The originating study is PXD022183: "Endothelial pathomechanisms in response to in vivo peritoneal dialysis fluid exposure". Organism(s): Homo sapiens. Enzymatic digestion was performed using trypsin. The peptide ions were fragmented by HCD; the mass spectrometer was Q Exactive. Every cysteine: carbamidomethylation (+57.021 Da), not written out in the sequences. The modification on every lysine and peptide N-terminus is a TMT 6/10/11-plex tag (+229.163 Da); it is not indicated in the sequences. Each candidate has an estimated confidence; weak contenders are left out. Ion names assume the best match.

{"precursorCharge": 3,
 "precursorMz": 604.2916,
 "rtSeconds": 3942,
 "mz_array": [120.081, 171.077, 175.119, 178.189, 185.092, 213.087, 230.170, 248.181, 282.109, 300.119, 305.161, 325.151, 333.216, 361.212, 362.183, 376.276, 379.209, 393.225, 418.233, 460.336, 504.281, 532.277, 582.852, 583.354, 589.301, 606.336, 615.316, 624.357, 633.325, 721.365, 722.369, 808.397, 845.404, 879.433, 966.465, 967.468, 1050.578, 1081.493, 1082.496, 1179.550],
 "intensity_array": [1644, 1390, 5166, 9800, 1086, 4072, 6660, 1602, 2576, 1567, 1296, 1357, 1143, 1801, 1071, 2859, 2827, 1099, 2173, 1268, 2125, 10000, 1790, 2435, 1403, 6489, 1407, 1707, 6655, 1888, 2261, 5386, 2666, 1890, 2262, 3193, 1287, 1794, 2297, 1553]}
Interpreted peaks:
175.119	y1
379.209	y3
606.336	y5
721.365	y6
808.397	y7
879.433	y8
966.465	y9
1081.493	y10
361.212	b1
418.233	b2
532.277	b3
633.325	b4
845.404	b6
305.161	y2-17
362.183	y3-17
615.316	b4-18
333.216	a1
504.281	a3
185.092	internal PD-28
213.087	internal PD
282.109	internal PDS-18
300.119	internal PDS
120.081	imm. F
230.170	intact tag
1082.496	y10 M+1
What it could be:
1) MGNTPDSASDNLGFR (99%)
Intensity explained: 69% | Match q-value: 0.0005 | Species: Homo sapiens